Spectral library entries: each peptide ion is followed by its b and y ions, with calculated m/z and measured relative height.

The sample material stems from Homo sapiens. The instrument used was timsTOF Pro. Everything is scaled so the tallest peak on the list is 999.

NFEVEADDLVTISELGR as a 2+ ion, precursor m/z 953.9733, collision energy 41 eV
• 391.161 [999] "b(3)"
• 490.230 [438] "b(4)"
• 561.299 [730] "y(5)"
• 619.272 [538] "b(5)"
• 674.383 [738] "y(6)"
• 775.431 [484] "y(7)"
• 987.583 [77] "y(9)"
• 1217.637 [223] "y(11)"
• 1288.674 [423] "y(12)"

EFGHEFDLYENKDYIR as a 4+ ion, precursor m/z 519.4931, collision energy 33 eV
• 451.266 [999] "y(3)"
• 469.241 [693] "y(7)^2+"
• 566.293 [207] "y(4)"
• 694.388 [369] "y(5)"
• 808.431 [423] "y(6)"
• 937.474 [495] "y(7)"
• 1100.537 [306] "y(8)"

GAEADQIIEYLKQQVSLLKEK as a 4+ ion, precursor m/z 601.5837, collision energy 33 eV
• 258.108 [528] "b(3)"
• 276.155 [270] "y(2)"
• 404.250 [999] "y(3)"
• 444.173 [320] "b(5)"
• 517.334 [452] "y(4)"
• 572.231 [314] "b(6)"
• 657.411 [440] "y(11)^2+"
• 666.346 [547] "b(12)^2+"
• 685.315 [440] "b(7)"
• 717.451 [346] "y(6)"
• 738.943 [622] "y(12)^2+"
• 803.464 [239] "y(13)^2+"
• 816.519 [911] "y(7)"
• 860.006 [440] "y(14)^2+"
• 916.548 [572] "y(15)^2+"
• 944.578 [182] "y(8)"
• 1072.636 [339] "y(9)"
• 1073.609 [559] "y(18)^2+"

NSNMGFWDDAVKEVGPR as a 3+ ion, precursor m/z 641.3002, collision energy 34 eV
• 316.125 [813] "b(3)"
• 329.193 [559] "y(3)"
• 428.256 [298] "y(8)^2+"
• 428.262 [656] "y(4)"
• 447.166 [395] "b(4)"
• 485.769 [485] "y(9)^2+"
• 557.304 [507] "y(5)"
• 636.323 [432] "y(11)^2+"
• 685.399 [649] "y(6)"
• 709.857 [641] "y(12)^2+"
• 738.367 [999] "y(13)^2+"
• 784.468 [872] "y(7)"
• 803.888 [552] "y(14)^2+"
• 904.425 [663] "y(16)^2+"
• 970.532 [239] "y(9)"
• 1085.559 [574] "y(10)"
• 1271.638 [604] "y(11)"

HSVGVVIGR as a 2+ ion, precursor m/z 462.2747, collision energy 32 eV
• 345.224 [614] "y(3)"
• 381.188 [291] "b(4)"
• 480.257 [635] "b(5)"
• 543.361 [687] "y(5)"
• 600.383 [999] "y(6)"
• 699.451 [999] "y(7)"
• 786.483 [833] "y(8)"

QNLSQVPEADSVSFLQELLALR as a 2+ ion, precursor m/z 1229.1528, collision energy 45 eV
• 288.203 [941] "y(2)"
• 571.283 [604] "b(5)"
• 670.352 [743] "b(6)"
• 714.451 [906] "y(6)"
• 842.509 [999] "y(7)"
• 967.484 [674] "b(9)"
• 1268.612 [662] "b(12)"
• 1490.821 [302] "y(13)"

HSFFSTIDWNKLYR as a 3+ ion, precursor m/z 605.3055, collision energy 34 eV
• 451.266 [837] "y(3)"
• 519.235 [615] "b(4)"
• 579.361 [580] "y(4)"
• 606.267 [999] "b(5)"
• 693.404 [367] "y(5)"
• 707.315 [563] "b(6)"
• 820.399 [239] "b(7)"
• 879.484 [427] "y(6)"
• 935.426 [307] "b(8)"
• 994.510 [802] "y(7)"
• 1107.595 [478] "y(8)"
• 1208.642 [222] "y(9)"
• 1235.548 [410] "b(10)"
• 1295.674 [956] "y(10)"

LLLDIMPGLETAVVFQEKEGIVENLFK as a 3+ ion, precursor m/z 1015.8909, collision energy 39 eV
• 227.175 [322] "b(2)"
• 340.259 [260] "b(3)"
• 455.286 [999] "b(4)"
• 568.370 [757] "b(5)"
• 650.351 [150] "y(5)"
• 653.356 [306] "y(11)^2+"
• 699.411 [788] "b(6)"
• 749.419 [77] "y(6)"
• 790.920 [352] "y(13)^2+"
• 796.464 [120] "b(7)"
• 840.454 [221] "y(14)^2+"
• 919.525 [98] "y(8)"
• 925.507 [276] "y(16)^2+"
• 966.569 [98] "b(9)"
• 1040.552 [248] "y(18)^2+"
• 1095.612 [104] "b(10)"
• 1125.604 [221] "y(20)^2+"
• 1174.131 [693] "y(21)^2+"
• 1239.651 [202] "y(22)^2+"
• 1267.697 [92] "b(12)"
• 1296.193 [218] "y(23)^2+"
• 1305.705 [178] "y(11)"
• 1353.707 [132] "y(24)^2+"

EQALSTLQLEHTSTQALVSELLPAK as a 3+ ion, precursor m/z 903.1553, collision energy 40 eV
• 315.203 [672] "y(3)"
• 520.821 [747] "y(10)^2+"
• 529.262 [168] "b(5)"
• 635.374 [991] "y(12)^2+"
• 719.862 [999] "b(13)^2+"
• 757.445 [898] "y(7)"
• 856.514 [588] "y(8)"
• 862.465 [470] "y(16)^2+"
• 969.598 [168] "y(9)"
• 1133.618 [495] "y(21)^2+"
• 1225.679 [705] "y(23)^2+"
• 1245.658 [596] "b(23)^2+"

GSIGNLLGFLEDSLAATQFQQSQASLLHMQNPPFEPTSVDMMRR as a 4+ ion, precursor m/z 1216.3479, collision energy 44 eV
• 429.209 [587] "b(5)"
• 542.293 [440] "b(6)"
• 546.768 [839] "y(9)^2+"
• 655.377 [685] "b(7)"
• 859.467 [405] "b(9)"
• 972.551 [342] "b(10)"
• 1093.519 [391] "y(18)^2+"
• 1216.621 [999] "b(12)"
• 1303.653 [77] "b(13)"
• 1368.640 [63] "y(11)"
• 1465.693 [929] "y(12)"

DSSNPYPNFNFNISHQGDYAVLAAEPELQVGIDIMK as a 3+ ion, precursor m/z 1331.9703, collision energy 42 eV
• 506.264 [616] "y(4)"
• 619.348 [282] "y(5)"
• 775.438 [999] "y(7)"
• 1242.676 [878] "y(11)"
• 1312.096 [91] "b(24)^2+"
• 1371.719 [394] "y(12)"
• 1376.617 [969] "b(25)^2+"

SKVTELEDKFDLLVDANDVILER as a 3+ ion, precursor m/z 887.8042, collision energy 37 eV
• 216.134 [490] "b(2)"
• 315.203 [62] "b(3)"
• 417.246 [403] "y(3)"
• 465.256 [999] "y(8)^2+"
• 530.330 [571] "y(4)"
• 545.293 [645] "b(5)"
• 572.304 [242] "y(10)^2+"
• 589.309 [403] "b(10)^2+"
• 646.822 [397] "b(11)^2+"
• 658.377 [397] "b(6)"
• 703.364 [695] "b(12)^2+"
• 744.425 [360] "y(6)"
• 759.906 [527] "b(13)^2+"
• 787.420 [565] "b(7)"
• 809.440 [633] "b(14)^2+"
• 858.468 [577] "y(7)"
• 866.954 [397] "b(15)^2+"
• 880.483 [192] "y(15)^2+"
• 902.447 [316] "b(8)"
• 902.472 [639] "b(16)^2+"
• 929.505 [124] "y(8)"
• 1044.532 [577] "y(9)"
• 1123.083 [633] "b(20)^2+"
• 1143.600 [422] "y(10)"
• 1174.105 [329] "y(20)^2+"
• 1177.610 [310] "b(10)"
• 1223.639 [410] "y(21)^2+"
• 1244.147 [124] "b(22)^2+"
• 1256.684 [254] "y(11)"

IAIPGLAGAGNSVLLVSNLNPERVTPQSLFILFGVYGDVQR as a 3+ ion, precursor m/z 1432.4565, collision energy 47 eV
• 452.287 [185] "b(5)"
• 565.371 [890] "b(6)"
• 636.408 [999] "b(7)"
• 693.429 [588] "b(8)"
• 764.466 [269] "b(9)"
• 1098.102 [470] "y(19)^2+"
• 1234.715 [361] "b(14)"
• 1268.171 [579] "y(22)^2+"
• 1341.750 [361] "b(27)^2+"
• 1425.251 [655] "y(25)^2+"
• 1441.809 [185] "b(29)^2+"

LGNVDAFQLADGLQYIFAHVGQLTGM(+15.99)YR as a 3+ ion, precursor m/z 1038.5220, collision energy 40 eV
• 243.112 [40] "y(3)^2+"
• 285.156 [326] "b(3)"
• 338.182 [149] "y(2)"
• 384.224 [165] "b(4)"
• 471.229 [451] "y(8)^2+"
• 499.251 [540] "b(5)"
• 542.239 [262] "y(4)"
• 570.288 [660] "b(6)"
• 589.293 [459] "y(10)^2+"
• 624.811 [141] "y(11)^2+"
• 643.287 [314] "y(5)"
• 698.346 [415] "y(12)^2+"
• 717.357 [999] "b(7)"
• 754.888 [660] "y(13)^2+"
• 756.371 [322] "y(6)"
• 836.419 [346] "y(14)^2+"
• 845.415 [568] "b(8)"
• 884.429 [242] "y(7)"
• 900.448 [250] "y(15)^2+"
• 941.451 [262] "y(8)"
• 956.991 [282] "y(16)^2+"
• 958.499 [258] "b(9)"
• 985.501 [399] "y(17)^2+"
• 1029.536 [423] "b(10)"
• 1037.523 [89] "b(19)^2+"
• 1040.519 [576] "y(9)"
• 1043.015 [302] "y(18)^2+"
• 1078.533 [616] "y(19)^2+"
• 1087.057 [36] "b(20)^2+"
• 1115.568 [326] "b(21)^2+"
• 1135.075 [665] "y(20)^2+"
• 1144.563 [234] "b(11)"
• 1177.578 [282] "y(10)"
• 1179.598 [89] "b(22)^2+"
• 1199.105 [338] "y(21)^2+"
• 1201.585 [85] "b(12)"
• 1236.140 [36] "b(23)^2+"
• 1248.615 [201] "y(11)"
• 1272.639 [588] "y(22)^2+"
• 1308.157 [262] "y(23)^2+"
• 1365.671 [500] "y(24)^2+"
• 1395.684 [149] "y(12)"
• 1442.727 [89] "b(14)"
• 1508.768 [137] "y(13)"
• 1671.831 [218] "y(14)"